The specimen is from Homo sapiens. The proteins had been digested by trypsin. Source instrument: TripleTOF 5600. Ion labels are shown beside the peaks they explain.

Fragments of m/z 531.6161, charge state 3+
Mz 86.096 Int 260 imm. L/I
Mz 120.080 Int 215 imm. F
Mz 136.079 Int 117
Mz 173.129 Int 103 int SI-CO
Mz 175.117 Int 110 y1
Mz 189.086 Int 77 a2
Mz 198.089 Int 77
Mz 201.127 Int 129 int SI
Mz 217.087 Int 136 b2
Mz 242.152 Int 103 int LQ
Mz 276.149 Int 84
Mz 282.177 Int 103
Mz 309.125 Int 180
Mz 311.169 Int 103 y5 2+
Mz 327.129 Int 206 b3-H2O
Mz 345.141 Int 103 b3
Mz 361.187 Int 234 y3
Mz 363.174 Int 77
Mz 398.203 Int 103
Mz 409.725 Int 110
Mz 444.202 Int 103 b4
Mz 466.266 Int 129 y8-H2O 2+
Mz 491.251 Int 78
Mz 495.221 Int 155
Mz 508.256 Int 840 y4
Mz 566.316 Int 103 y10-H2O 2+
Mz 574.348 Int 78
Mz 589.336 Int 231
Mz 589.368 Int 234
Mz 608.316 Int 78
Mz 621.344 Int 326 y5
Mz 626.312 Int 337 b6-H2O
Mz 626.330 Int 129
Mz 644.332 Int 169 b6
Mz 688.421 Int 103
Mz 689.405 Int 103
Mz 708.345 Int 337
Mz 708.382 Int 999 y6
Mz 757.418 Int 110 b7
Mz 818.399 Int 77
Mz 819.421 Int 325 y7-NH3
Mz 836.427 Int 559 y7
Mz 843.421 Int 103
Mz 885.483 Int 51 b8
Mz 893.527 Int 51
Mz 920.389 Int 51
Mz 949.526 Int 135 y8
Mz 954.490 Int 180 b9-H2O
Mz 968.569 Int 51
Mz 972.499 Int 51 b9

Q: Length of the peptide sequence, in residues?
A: 14 residues.

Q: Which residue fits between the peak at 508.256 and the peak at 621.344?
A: Subtraction gives 113.088, which matches the residue mass of leucine or isoleucine (L/I) (113.084).

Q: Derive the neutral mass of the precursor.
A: First m/z − 1.00728, then × 3: 1591.826 Da.

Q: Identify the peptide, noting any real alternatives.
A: ESQVSILQSLFGER 0.99

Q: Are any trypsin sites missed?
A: No missed sites.

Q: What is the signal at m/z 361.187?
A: m/z 361.187 is identified as y3, representing the last 3 residues (GER), charge 1+.